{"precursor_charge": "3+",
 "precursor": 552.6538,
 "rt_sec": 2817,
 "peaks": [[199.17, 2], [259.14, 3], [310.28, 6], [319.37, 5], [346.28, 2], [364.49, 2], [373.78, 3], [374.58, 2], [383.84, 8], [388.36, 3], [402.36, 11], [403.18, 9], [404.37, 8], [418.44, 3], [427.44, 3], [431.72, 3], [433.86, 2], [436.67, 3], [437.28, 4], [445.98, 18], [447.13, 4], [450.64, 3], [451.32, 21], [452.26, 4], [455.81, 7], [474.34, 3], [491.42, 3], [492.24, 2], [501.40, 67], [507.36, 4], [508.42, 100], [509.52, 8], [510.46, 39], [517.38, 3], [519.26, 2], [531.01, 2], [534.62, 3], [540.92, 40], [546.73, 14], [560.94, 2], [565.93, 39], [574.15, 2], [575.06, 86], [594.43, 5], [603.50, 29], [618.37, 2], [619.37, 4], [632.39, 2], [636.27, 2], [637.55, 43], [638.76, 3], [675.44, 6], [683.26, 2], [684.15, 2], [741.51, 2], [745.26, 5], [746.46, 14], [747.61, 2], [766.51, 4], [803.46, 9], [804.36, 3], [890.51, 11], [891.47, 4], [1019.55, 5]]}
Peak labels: y1 at 451.32, y2 at 508.42, y3 at 637.55, y4 at 766.51, y5^2+ at 427.44, y6^2+ at 455.81, b2 at 517.38, b4 at 675.44, b5 at 746.46, b5^2+ at 373.78, b6 at 803.46, b6^2+ at 402.36, b7 at 890.51, b7^2+ at 445.98, b8 at 1019.55, b8^2+ at 510.46, b9^2+ at 575.06, b10^2+ at 603.50, y3-H2O at 619.37, b8-H2O^2+ at 501.40, b9-H2O^2+ at 565.93, p-H2O^3+ at 546.73, y1 M+1 at 452.26, y2 M+1 at 509.52, b5 M+1 at 747.61, b6 M+1 at 804.36, b7 M+1 at 891.47
Best candidate: (tmtpro)-VLGTAGSEEGK(tmtpro)
Conf.: 0.99
Also possible: none found
Modifications: a TMTpro tag on the N-terminus and a TMTpro tag on K11
Formula: C59[13C]14H124N14[15N]4O24
Calculated monoisotopic mass: 1654.9387 Da
Mass error: +0.5 ppm
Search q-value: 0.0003
Source protein: Quinone oxidoreductase (Cryz, P47199)
Measured neutral mass: 1654.940 Da
Order taken from the database: V1-L2, G3-T4

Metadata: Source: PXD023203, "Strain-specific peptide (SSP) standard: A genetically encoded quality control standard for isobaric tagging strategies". The sample derives from Mus musculus. Enzyme used for proteolysis: trypsin. Instrument = Orbitrap Eclipse; fragmentation = CID. Fragments were measured at unit resolution, so match them within 0.5 m/z.